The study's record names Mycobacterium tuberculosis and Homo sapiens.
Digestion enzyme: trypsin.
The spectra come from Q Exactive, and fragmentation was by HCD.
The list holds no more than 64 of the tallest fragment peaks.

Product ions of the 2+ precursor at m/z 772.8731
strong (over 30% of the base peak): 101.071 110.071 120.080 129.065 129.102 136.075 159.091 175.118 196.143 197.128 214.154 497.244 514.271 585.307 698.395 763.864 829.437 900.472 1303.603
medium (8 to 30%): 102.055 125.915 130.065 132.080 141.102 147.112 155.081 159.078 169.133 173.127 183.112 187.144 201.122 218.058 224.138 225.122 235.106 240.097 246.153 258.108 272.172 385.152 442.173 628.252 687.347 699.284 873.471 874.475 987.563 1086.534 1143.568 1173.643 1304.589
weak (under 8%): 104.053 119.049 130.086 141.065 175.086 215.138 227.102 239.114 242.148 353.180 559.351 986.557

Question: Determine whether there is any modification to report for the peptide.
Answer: Negative.

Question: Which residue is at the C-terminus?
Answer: Arginine (R)

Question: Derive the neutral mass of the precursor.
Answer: Taking the proton mass 1.00728 off the m/z and then multiplying by 2 gives 1543.732 Da.

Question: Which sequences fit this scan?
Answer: {"QLGCGWAMLAPGNAR": "99%"}

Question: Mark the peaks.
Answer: 101.07 = a1 | 104.05 = M immonium | 155.08 = int(PG) | 159.09 = W immonium | 175.12 = y1 | 214.15 = a2 | 218.06 = int(GCG) | 224.14 = b2-H2O | 225.12 = b2-NH3 | 242.15 = b2 | 246.15 = y2 | 385.15 = b4-NH3 | 442.17 = b5-NH3 | 497.24 = y5-NH3 | 514.27 = y5 | 585.31 = y6 | 628.25 = b6-NH3 | 698.40 = y7 | 699.28 = b7-NH3 | 763.86 = parent-H2O++ | 829.44 = y8 | 900.47 = y9 | 1086.53 = y10 | 1143.57 = y11 | 1303.60 = y13